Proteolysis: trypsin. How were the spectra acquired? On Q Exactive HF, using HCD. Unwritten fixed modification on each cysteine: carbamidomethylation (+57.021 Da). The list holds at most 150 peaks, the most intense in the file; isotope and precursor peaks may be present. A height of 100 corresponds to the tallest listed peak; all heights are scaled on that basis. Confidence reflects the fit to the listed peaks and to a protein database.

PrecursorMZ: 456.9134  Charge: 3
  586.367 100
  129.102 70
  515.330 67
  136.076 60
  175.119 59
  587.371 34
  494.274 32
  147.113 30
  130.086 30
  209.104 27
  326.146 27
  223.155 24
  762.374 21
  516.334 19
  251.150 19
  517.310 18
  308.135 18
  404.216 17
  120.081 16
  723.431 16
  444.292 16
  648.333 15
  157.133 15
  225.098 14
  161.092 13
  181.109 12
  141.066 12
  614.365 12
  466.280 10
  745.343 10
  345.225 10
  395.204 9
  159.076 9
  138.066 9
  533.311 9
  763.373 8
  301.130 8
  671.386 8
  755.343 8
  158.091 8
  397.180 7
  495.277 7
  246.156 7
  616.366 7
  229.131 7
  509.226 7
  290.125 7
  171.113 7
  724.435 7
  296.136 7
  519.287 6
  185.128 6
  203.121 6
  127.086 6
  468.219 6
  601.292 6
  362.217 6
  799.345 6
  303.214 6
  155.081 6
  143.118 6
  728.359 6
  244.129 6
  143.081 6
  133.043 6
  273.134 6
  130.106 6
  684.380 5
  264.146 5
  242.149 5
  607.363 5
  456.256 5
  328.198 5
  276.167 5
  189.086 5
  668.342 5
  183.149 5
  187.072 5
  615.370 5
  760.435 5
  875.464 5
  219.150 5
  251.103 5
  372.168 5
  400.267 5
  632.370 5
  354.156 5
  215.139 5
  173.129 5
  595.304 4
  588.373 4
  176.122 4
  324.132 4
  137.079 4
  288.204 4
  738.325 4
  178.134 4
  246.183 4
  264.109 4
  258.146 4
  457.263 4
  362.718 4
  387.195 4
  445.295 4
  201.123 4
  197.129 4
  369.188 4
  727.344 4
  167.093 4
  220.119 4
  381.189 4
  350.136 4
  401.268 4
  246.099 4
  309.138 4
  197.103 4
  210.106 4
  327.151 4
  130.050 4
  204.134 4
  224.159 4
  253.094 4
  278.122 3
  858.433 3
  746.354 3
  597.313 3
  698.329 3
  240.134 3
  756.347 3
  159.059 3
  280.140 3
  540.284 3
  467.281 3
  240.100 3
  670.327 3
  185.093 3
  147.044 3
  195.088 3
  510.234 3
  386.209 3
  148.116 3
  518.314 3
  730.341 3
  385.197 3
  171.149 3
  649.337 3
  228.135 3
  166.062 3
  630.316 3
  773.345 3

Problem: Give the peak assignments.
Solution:
175.12  y1 +R
303.21  y2 +K
533.31  y4 +ET
648.33  y5 +D
762.37  y6 +N
875.46  y7 +I
251.15  b2 +HI
395.20  b4 +SG
494.27  b5 +V
607.36  b6 +I
158.09  y1-NH3
258.15  y4-H2O++
630.32  y5-H2O
745.34  y6-NH3
858.43  y7-NH3
223.16  a2
466.28  a5
176.12  y1 isotope
224.16  a2 isotope
467.28  a5 isotope
495.28  b5 isotope
649.34  y5 isotope
763.37  y6 isotope

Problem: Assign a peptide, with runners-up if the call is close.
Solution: HISGVINDETKR
Probability: 0.99
Other possibilities: -

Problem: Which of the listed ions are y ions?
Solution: y1, y2, y4, y5, y6 and y7.

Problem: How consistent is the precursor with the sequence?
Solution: The calculated value is m/z 456.9125, and the resulting error is +1.9 ppm.

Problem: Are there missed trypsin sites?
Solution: missed=1; after K11.

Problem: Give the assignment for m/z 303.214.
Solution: m/z 303.214 is y2: the last 2 residues (KR), charge 1+.